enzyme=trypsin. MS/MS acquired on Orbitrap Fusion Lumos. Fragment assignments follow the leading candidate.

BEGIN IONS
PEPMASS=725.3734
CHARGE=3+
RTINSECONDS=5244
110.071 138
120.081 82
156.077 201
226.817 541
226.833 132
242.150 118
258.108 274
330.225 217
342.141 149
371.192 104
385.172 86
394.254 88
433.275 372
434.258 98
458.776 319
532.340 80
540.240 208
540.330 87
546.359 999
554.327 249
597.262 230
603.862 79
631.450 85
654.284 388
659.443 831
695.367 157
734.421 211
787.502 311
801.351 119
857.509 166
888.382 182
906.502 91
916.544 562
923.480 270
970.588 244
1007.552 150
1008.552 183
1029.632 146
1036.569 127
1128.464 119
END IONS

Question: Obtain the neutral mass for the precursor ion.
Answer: Using (m/z − 1.00728) × 3, the mass is 2173.098 Da.

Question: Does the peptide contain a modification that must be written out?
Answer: Reportable modification: yes; a TMTpro tag on the N-terminus.

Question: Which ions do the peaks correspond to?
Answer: y(1) +H (156.077); y(3) +GE (342.141); y(5) +PT (540.240); y(6) +G (597.262); y(7) +G (654.284); y(8) +F (801.351); y(9) +S (888.382); b(1) +[TMTpro]-Q (433.275); b(2) +L (546.359); b(3) +L (659.443); b(4) +Q (787.502); b(5) +E (916.544); b(6) +L (1029.632); y(11)-NH3 (1128.464); a(3) (631.450); internal LQ (242.150); internal QE (258.108); internal LQE (371.192); internal PTGE (385.172); imm. H (110.071); imm. F (120.081)

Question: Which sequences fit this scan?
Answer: [TMTpro]-QLLQELQESFGGPTGEH (very strong, 99%)

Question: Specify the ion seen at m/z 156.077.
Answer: You are looking at y(1) at m/z 156.077, which corresponds to the last residue (H), charge 1+.

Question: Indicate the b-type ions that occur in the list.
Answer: b1, b2, b3, b4, b5 and b6.